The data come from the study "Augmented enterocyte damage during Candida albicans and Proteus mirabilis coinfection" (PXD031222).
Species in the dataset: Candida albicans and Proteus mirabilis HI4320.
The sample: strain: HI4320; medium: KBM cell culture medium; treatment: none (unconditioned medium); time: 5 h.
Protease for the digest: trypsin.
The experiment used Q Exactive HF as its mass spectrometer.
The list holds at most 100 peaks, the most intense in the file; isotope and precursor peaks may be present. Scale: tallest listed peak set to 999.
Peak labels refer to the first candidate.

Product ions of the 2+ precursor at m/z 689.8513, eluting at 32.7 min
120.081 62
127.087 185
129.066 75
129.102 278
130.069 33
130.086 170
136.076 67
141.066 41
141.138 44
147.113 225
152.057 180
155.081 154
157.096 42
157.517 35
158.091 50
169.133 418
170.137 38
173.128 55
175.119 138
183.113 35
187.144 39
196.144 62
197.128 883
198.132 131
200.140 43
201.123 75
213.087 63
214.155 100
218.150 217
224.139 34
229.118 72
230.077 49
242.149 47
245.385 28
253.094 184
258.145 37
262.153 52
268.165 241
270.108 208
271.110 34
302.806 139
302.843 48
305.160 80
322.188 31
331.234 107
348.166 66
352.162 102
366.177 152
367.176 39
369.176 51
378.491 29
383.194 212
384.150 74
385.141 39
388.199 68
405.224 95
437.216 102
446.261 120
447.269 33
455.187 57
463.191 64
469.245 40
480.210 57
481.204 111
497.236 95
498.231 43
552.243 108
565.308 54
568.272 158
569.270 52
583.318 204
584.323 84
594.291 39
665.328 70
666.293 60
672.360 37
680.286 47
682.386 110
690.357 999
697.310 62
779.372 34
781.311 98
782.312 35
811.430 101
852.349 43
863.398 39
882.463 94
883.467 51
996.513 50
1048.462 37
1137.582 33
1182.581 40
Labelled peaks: y1 +K (147.113), y3 +AI (331.234), y4 +D (446.261), y5 +H (583.318), y6 +V (682.386), y7 +E (811.430), b5 (568.272), b6 +E (697.310), b9 +VHD (1048.462), y1-H2O (129.102), y1-NH3 (130.086), y5-H2O (565.308), b6-NH3 (680.286), y4 13C (447.269), y5 13C (584.323)
Putative IDs: {"NNELPEVHDAIK": 0.90, "NNELPEVHDIAK": 0.05}
Two adjacent residues could be the other way round.
Formula: C59H95N17O21 | Monoisotopic mass: 1377.6888 Da | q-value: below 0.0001 | Source protein: Bbc1p (BBC1, A0A1D8PE54) | Protein positions: 277-288 | Taxon: Candida albicans | Order taken from the database: N1-P5, A10-I11